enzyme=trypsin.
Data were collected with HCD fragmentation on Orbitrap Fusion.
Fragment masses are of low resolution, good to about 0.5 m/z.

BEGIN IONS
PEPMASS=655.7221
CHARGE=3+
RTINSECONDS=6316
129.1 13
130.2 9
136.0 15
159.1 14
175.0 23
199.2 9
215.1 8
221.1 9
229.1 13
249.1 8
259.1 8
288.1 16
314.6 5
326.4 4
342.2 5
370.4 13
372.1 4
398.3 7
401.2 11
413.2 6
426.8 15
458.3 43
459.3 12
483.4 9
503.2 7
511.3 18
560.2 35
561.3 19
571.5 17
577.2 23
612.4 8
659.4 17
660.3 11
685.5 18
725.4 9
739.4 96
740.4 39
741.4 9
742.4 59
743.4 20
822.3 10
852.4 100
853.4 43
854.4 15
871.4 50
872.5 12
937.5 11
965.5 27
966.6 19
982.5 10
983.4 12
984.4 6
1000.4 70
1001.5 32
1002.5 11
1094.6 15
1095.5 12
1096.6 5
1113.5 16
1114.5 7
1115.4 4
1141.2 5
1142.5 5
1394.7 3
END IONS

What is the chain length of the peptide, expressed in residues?
Residue count: 18.

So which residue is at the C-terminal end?
That is arginine (R).

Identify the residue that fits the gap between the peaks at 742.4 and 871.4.
The step is 129.0; glutamate (E) has residue mass 129.0 and matches it.

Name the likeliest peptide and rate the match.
{"RGLALLDLIEEGNLGLIR": "99%"}

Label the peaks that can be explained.
* 129.1 = a1+
* 175.0 = y1+
* 288.1 = y2+
* 370.4 = b7++
* 398.3 = b4+
* 401.2 = y3+
* 426.8 = b8++
* 458.3 = y4+
* 459.3 = y4+ iso1
* 483.4 = b9++
* 511.3 = b5+
* 571.5 = y5+
* 612.4 = b11++
* 685.5 = y6+
* 725.4 = y7-NH3+
* 739.4 = b7+
* 740.4 = b7+ iso1
* 742.4 = y7+
* 743.4 = y7+ iso1
* 852.4 = b8+
* 853.4 = b8+ iso1
* 871.4 = y8+
* 872.5 = y8+ iso1
* 965.5 = b9+
* 966.6 = b9+ iso1
* 983.4 = y9-NH3+
* 984.4 = y9-NH3+ iso1
* 1000.4 = y9+
* 1001.5 = y9+ iso1
* 1094.6 = b10+
* 1095.5 = b10+ iso1
* 1113.5 = y10+
* 1114.5 = y10+ iso1
* 1394.7 = b13+

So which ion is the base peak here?
Identity of m/z 852.4: b8+ - the first 8 residues (RGLALLDL), charge 1+.